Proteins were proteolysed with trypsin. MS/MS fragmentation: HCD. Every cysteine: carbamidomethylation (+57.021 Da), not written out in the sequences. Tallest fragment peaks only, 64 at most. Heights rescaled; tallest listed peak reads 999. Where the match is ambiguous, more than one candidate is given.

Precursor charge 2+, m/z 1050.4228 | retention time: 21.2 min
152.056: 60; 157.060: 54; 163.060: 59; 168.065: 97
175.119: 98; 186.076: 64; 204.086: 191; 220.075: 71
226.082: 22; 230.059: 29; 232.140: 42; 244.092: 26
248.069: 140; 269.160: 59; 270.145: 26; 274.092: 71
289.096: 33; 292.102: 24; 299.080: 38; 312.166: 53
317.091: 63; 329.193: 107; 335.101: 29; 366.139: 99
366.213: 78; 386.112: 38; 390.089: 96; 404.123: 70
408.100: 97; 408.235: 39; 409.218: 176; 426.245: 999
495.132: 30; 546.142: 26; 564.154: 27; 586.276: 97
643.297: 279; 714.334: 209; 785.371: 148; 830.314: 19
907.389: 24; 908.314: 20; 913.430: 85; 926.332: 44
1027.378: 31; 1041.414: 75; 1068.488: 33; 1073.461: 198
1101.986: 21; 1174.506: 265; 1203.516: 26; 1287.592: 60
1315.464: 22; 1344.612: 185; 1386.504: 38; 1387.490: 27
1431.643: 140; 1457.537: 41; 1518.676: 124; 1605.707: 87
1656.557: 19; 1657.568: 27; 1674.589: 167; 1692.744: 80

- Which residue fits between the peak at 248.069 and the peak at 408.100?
  Peak-to-peak difference 160.031; matches cysteine (C) with carbamidomethylation, residue mass 160.031.

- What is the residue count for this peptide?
  Number of residues: 20.

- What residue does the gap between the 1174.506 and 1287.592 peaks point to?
  Spacing 113.086 -> leucine or isoleucine (L/I), residue mass 113.084.

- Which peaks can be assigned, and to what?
  y1 = 175.119 | y2 = 232.140 | y3 = 329.193 | y4 = 426.245 | y5 = 586.276 | y6 = 643.297 | y7 = 714.334 | y8 = 785.371 | y9 = 913.430 | y10 = 1073.461 | y11 = 1174.506 | y12 = 1287.592 | y13 = 1344.612 | y14 = 1431.643 | y15 = 1518.676 | y16 = 1605.707 | y17 = 1692.744 | b2 = 248.069 | b3 = 408.100 | b4 = 495.132 | b9 = 926.332 | b10 = 1027.378 | b12 = 1315.464 | b13 = 1386.504 | b14 = 1457.537 | b16 = 1674.589 | y3-17 = 312.166 | y4-18 = 408.235 | y4-17 = 409.218 | b2-18 = 230.059 | b3-18 = 390.089 | b5-18 = 564.154 | b9-18 = 908.314 | b16-17 = 1657.568 | a2 = 220.075 | precursor-18^2 = 1041.414 | int. CQ = 289.096 | int. SCS-18 = 317.091 | int. SCS = 335.101

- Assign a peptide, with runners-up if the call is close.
  CSCSSSSGLTCQAAGCPPGR
Certainty: near certain

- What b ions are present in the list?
  b2, b3, b4, b9, b10, b12, b13, b14 and b16.

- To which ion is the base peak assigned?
  m/z 426.245 is due to y4, that is, the last 4 residues (PPGR), charge 1+.